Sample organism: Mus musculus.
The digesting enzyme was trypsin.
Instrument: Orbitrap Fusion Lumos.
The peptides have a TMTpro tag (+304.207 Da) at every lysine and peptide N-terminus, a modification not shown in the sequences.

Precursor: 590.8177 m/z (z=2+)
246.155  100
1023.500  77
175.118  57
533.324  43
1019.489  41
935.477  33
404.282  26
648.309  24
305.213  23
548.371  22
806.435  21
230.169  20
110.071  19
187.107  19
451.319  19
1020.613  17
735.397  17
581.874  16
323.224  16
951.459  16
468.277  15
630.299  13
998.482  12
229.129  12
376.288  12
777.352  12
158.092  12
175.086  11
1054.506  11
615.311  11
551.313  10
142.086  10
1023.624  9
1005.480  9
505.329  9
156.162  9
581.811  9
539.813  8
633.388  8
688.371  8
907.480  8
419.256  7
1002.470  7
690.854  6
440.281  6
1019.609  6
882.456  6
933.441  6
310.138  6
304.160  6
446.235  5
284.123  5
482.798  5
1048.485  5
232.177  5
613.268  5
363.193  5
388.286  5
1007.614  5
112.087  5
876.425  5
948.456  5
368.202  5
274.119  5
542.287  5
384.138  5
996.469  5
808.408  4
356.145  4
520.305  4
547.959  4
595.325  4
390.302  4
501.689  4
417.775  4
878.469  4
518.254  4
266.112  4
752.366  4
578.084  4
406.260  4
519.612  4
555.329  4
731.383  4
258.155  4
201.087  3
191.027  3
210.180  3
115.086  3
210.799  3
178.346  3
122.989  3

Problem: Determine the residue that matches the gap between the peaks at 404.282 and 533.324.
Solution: The match is glutamate (E): gap 129.042, residue mass 129.043.

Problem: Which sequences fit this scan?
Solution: VEW(+15.99)AEAR
Probability: 90%
Next best: n/a

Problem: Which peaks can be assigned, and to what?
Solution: 175.118 y1+ +R; 246.155 y2+ +A; 446.235 y4+ +AE; 648.309 y5+ +W(+15.99); 777.352 y6+ +E; 404.282 b1+ +V; 533.324 b2+ +E; 735.397 b3+ +W(+15.99); 806.435 b4+ +A; 935.477 b5+ +E; 158.092 y1-NH3+; 229.129 y2-NH3+; 630.299 y5-H2O+; 376.288 a1+; 505.329 a2+; 907.480 a5+; 581.811 precursor-H2O++; 112.087 R-NH3 immonium; 305.213 tag ion

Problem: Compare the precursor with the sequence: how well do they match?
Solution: That is an error of 0.0 ppm, since the calculated m/z is 590.8177.

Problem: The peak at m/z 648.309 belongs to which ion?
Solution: The ion observed at m/z 648.309 is y5+. It represents the last 5 residues (WAEAR), charge 1+.

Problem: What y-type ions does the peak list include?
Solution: y1, y2, y4, y5 and y6.

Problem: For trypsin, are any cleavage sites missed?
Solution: Zero.